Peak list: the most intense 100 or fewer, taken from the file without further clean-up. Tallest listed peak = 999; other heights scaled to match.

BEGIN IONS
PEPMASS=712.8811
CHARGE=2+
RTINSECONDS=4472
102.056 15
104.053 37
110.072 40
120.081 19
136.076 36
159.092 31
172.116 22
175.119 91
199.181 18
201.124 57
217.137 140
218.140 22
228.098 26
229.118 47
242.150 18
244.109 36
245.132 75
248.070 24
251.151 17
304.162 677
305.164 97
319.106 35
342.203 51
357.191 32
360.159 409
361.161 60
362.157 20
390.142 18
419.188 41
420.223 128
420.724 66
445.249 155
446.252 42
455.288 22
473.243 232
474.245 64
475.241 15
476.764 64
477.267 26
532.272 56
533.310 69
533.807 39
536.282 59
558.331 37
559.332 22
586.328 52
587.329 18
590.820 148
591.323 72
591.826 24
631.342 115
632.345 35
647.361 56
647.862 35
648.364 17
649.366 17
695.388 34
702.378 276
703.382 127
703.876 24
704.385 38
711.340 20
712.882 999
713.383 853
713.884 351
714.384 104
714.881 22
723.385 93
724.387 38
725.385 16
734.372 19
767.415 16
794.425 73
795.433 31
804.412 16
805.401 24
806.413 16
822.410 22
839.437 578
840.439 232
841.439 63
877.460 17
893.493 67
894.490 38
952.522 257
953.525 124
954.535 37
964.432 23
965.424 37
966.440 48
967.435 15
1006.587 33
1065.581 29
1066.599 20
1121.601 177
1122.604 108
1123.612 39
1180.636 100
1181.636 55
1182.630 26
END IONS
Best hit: MLDIIHAVIDER
Match confidence: 0.99
Competing matches: none
Chemical formula: C62H105N17O19S
Cleavages seen: 11 of 11
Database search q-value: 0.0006
Source protein: Propionyl-CoA carboxylase beta chain, mitochondrial (Pccb, P07633)
Species: Rattus norvegicus
Observed mass: 1423.748 Da
Specificity: one end was not made by the enzyme
Residues the ladder does not order: none
Interpreted peaks:
E immonium: 102.06
M immonium: 104.05
H immonium: 110.07
y1: 175.12
int LD-CO: 201.12
a2: 217.14
a2 isotope: 218.14
int LD: 229.12
b2: 245.13
int IH: 251.15
y2: 304.16
y2 isotope: 305.16
int LDI: 342.20
b3: 360.16
b3 isotope: 361.16
y3: 419.19
y7²⁺: 420.22
y7²⁺ isotope: 420.72
a4: 445.25
a4 isotope: 446.25
int LDII: 455.29
b4: 473.24
b4 isotope: 474.25
y8²⁺: 476.76
y8²⁺ isotope: 477.27
y4: 532.27
y9²⁺: 533.31
y9²⁺ isotope: 533.81
a5: 558.33
a5 isotope: 559.33
b5: 586.33
b5 isotope: 587.33
y10²⁺: 590.82
y10²⁺ isotope: 591.32
y10²⁺ 2nd isotope: 591.83
y5: 631.34
y5 isotope: 632.35
y11²⁺: 647.36
y11²⁺ isotope: 647.86
y11²⁺ 2nd isotope: 648.36
a6: 695.39
y6: 702.38
y6 isotope: 703.38
y6 2nd isotope: 704.39
prec²⁺: 712.88
prec²⁺ isotope: 713.38
prec²⁺ 2nd isotope: 713.88
prec²⁺ 3rd isotope: 714.38
b6: 723.39
b6 isotope: 724.39
b6 2nd isotope: 725.39
b7: 794.43
b7 isotope: 795.43
y7-NH3: 822.41
y7: 839.44
y7 isotope: 840.44
y7 2nd isotope: 841.44
b8: 893.49
b8 isotope: 894.49
y8: 952.52
y8 isotope: 953.53
y8 2nd isotope: 954.54
b10: 1121.60
b10 isotope: 1122.60
b10 2nd isotope: 1123.61
y10: 1180.64
y10 isotope: 1181.64
y10 2nd isotope: 1182.63

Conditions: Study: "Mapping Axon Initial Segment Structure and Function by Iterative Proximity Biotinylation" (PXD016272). organism=Rattus norvegicus. Sample conditions: strain: Sprague-Dawley; material: primary hippocampal neurons; extract: streptavidin pull-down of biotinylated proteins. Proteins were digested with trypsin. Ion dissociation was performed by HCD.